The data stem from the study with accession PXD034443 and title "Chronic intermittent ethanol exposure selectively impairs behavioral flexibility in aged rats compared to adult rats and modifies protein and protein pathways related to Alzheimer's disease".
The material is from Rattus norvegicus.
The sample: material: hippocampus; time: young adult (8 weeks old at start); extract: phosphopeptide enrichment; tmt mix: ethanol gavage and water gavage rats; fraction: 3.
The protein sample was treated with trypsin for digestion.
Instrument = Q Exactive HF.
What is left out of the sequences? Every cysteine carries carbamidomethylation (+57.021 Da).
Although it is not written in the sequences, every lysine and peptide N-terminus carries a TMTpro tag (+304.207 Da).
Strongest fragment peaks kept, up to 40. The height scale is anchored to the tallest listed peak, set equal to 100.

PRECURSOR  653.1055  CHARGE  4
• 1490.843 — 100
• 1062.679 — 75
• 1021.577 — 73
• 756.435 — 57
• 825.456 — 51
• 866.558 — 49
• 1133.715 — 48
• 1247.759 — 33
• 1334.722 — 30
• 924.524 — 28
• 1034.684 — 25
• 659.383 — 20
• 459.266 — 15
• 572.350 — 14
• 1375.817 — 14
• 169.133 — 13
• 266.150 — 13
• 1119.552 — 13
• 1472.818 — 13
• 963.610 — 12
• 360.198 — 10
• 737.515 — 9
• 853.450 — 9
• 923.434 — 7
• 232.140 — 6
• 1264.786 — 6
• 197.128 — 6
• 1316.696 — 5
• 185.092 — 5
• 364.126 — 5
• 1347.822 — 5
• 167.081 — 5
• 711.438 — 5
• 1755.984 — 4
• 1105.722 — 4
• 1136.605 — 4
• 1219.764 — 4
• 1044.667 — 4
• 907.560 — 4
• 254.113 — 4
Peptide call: KEPVANQDPVS(ph)PSLVQGR
Assignment confidence: 0.99
Runners-up: none close
Modified residues: phosphorylation on S11
Matched intensity: 89%
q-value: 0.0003
Source protein: Muscarinic acetylcholine receptor M2 (Chrm2, P10980)
Taxon: Rattus norvegicus
Residues the ladder does not order: P9-V10, G17-R18
Assignments:
232.140 y2 +GR
360.198 y3 +Q
459.266 y4 +V
572.350 y5 +L
659.383 y6 +S
756.435 y7 +P
923.434 y8 +S(ph)
1119.552 y10 +PV
737.515 b1 +K
866.558 b2 +E
963.610 b3 +P
1062.679 b4 +V
1133.715 b5 +A
1247.759 b6 +N
1375.817 b7 +Q
1490.843 b8 +D
825.456 y8-H3PO4
924.524 y9-H3PO4
1021.577 y10-H3PO4
1136.605 y11-H3PO4
1044.667 b4-H2O
1755.984 b11-H3PO4
1034.684 a4
1105.722 a5
1219.764 a6
1347.822 a7
167.081 int PS-H2O
169.133 int PV-CO
185.092 int PS
197.128 int PV
364.126 int PVS(ph)